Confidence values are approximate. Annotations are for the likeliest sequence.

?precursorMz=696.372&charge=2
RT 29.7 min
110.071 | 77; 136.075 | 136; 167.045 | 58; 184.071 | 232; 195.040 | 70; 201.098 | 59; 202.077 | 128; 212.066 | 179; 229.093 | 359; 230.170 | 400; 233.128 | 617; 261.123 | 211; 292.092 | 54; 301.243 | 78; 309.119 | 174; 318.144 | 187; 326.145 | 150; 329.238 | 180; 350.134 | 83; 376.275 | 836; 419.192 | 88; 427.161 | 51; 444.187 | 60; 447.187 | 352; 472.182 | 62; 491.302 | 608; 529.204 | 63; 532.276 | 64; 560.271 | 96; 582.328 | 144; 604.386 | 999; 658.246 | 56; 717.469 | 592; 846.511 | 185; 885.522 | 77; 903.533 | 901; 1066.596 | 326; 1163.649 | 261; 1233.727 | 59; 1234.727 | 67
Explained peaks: 136.08 -> imm(Y), 201.10 -> a2, 212.07 -> b2-NH3, 229.09 -> b2, 230.17 -> cleaved tag, 233.13 -> PY-CO internal, 261.12 -> PY internal, 309.12 -> b3-NH3, 318.14 -> PYG internal, 326.15 -> b3, 350.13 -> YGE internal, 376.28 -> y1, 447.19 -> PYGE internal, 472.18 -> b4-NH3, 491.30 -> y2, 529.20 -> b5-NH3, 560.27 -> PYGEI internal, 582.33 -> y8++, 604.39 -> y3, 658.25 -> b6-NH3, 717.47 -> y4, 846.51 -> y5, 885.52 -> y6-H2O, 903.53 -> y6, 1066.60 -> y7, 1163.65 -> y8
Possible sequences: {"NNPYGEILDK[+229.1629]": "99%"}
Mods: a TMT 6/10/11-plex tag on K10
Chemical formula: C59[13C]4H99N14[15N]O20
Calculated mass: 1390.7295 Da
Intensity explained: 87%
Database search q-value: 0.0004
Neutral mass: 1390.729 Da
Residues the ladder does not order: none

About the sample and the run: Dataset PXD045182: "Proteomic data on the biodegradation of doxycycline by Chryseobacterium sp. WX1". Sampled organism(s): Chryseobacterium sp. P567. The sample: strain: WX1; material: cells; time: 24 h; medium: doxycycline degradation medium. Proteins were subjected to digestion with trypsin. Data were collected with HCD fragmentation on Orbitrap Exploris 480.